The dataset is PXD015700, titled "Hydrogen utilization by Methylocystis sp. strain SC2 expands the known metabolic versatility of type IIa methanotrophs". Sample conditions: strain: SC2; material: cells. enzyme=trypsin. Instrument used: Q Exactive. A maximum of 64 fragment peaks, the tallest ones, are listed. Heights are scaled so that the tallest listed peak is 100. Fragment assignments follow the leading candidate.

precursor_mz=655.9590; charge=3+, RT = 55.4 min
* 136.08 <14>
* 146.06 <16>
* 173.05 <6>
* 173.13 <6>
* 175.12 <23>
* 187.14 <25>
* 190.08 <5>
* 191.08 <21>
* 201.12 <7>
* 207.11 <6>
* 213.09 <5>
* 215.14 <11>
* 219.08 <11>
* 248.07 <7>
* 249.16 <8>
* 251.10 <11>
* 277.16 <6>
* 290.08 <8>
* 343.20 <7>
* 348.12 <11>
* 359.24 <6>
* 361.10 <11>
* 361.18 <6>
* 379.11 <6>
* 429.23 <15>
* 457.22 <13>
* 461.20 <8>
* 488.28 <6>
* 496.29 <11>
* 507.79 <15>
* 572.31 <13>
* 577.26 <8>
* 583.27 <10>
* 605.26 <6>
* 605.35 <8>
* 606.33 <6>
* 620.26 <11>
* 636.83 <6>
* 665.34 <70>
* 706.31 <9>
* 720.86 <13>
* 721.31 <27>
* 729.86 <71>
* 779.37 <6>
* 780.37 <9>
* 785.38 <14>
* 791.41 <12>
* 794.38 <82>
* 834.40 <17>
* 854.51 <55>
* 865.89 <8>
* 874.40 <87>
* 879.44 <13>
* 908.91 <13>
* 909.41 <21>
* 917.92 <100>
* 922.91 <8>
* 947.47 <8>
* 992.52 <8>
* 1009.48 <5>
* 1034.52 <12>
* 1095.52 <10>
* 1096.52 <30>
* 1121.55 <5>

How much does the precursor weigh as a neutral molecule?
A neutral mass of 1964.855 Da follows from (m/z − 1.00728) × 3.

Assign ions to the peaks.
175.12 is y1+, 359.24 is y3+, 488.28 is y4+, 507.79 is y8++, 572.31 is y9++, 636.83 is y10++, 665.34 is y11++, 729.86 is y12++, 794.38 is y13++, 874.40 is y14++, 583.27 is y14+++, 917.92 is y15++, 219.08 is b2+, 379.11 is b3+, 720.86 is y12-H2O++, 785.38 is y13-H2O++, 865.89 is y14-NH3++, 908.91 is y15-H2O++, 361.10 is b3-H2O+, 191.08 is a2+, 248.07 is internal-SC(cam), 290.08 is internal-C(cam)E, 909.41 is y15-H2O++ isotope

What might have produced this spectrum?
MSC(cam)EEGEEQRIEELAR
P(correct): 99%